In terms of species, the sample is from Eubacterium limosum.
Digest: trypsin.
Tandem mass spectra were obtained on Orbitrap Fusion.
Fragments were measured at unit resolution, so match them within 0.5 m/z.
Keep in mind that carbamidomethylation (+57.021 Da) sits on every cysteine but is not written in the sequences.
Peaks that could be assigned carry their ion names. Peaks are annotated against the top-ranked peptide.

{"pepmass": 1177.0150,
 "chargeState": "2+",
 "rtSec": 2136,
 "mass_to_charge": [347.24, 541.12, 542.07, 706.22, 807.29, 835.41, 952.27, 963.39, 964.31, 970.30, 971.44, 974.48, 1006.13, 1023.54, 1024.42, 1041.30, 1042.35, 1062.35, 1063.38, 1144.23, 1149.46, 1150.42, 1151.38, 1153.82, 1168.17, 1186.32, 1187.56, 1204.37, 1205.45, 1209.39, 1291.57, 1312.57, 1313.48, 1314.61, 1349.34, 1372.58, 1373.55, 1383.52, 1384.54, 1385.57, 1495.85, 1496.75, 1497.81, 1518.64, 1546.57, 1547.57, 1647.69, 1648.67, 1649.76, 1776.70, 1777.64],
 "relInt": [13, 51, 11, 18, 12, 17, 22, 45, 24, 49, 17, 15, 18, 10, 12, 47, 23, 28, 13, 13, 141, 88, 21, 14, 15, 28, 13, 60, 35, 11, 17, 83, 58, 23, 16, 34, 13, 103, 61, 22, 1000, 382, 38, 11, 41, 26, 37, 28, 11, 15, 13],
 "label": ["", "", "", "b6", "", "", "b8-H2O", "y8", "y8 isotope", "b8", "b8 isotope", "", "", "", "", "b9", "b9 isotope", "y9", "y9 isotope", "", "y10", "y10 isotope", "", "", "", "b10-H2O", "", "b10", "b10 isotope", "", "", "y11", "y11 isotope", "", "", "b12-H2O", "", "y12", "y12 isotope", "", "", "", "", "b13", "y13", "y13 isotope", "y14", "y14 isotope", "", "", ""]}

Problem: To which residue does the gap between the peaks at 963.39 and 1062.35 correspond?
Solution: Here the gap is 98.96, a match for valine (V) with its residue mass of 99.07.

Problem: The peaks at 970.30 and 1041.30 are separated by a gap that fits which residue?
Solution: Peak-to-peak difference 71.00; matches alanine (A), residue mass 71.04.

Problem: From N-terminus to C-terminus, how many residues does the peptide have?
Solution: Residue count: 20.

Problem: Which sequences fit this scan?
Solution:
1. DQADFETYAYSVQDEMIAEK: 0.99